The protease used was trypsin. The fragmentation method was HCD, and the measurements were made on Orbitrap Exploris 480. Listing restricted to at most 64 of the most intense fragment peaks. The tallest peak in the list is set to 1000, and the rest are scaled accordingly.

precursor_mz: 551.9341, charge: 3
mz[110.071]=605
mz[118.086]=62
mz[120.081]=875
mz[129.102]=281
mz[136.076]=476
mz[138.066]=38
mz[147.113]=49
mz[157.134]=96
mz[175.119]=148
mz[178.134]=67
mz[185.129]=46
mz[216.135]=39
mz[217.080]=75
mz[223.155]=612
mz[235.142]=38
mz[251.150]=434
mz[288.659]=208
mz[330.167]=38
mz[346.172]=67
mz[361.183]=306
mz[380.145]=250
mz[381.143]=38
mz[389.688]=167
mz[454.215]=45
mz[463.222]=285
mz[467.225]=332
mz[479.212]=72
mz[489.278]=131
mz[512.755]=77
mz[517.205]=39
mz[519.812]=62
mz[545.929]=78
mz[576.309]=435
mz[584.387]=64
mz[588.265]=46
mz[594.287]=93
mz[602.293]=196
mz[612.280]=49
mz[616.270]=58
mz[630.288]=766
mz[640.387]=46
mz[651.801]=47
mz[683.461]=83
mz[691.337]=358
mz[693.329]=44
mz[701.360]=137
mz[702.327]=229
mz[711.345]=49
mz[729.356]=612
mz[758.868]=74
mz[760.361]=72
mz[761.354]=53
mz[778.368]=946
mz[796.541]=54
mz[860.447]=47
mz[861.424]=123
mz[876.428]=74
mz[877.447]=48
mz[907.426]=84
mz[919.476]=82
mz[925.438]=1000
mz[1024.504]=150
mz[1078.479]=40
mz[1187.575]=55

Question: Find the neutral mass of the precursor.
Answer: 1652.780 Da, from (m/z − 1.00728) × 3.

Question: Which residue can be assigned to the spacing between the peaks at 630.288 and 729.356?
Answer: The gap amounts to 99.068; the matching residue is valine (V) at residue mass 99.068.

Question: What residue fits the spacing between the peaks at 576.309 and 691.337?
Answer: Observed difference: 115.028. Matching residue: aspartate (D). Residue mass: 115.027.

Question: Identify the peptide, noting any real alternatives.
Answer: HITDYVFSDSKGER 99%

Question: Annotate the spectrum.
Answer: 110.071 [Imm-H], 120.081 [Imm-F], 136.076 [Imm-Y], 175.119 [y1], 216.135 [SK internal], 217.080 [TD internal], 223.155 [a2], 251.150 [b2], 288.659 [y5²⁺], 330.167 [ITD internal], 346.172 [y6²⁺], 361.183 [y3], 380.145 [TDY internal], 389.688 [y7²⁺], 454.215 [y8-H2O²⁺], 463.222 [y8²⁺], 467.225 [b4], 479.212 [TDYV internal], 489.278 [y4], 512.755 [y9²⁺], 545.929 [parent-H2O³⁺], 576.309 [y5], 594.287 [y10²⁺], 602.293 [a5], 612.280 [b5-H2O], 630.288 [b5], 651.801 [y11²⁺], 691.337 [y6], 701.360 [a6], 702.327 [y12²⁺], 711.345 [b6-H2O], 729.356 [b6], 758.868 [y13²⁺], 760.361 [y7-H2O], 778.368 [y7], 876.428 [b7], 907.426 [y8-H2O], 925.438 [y8], 1024.504 [y9], 1078.479 [b9], 1187.575 [y10]

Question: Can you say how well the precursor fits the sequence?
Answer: Computed m/z 551.9338, giving +0.6 ppm error.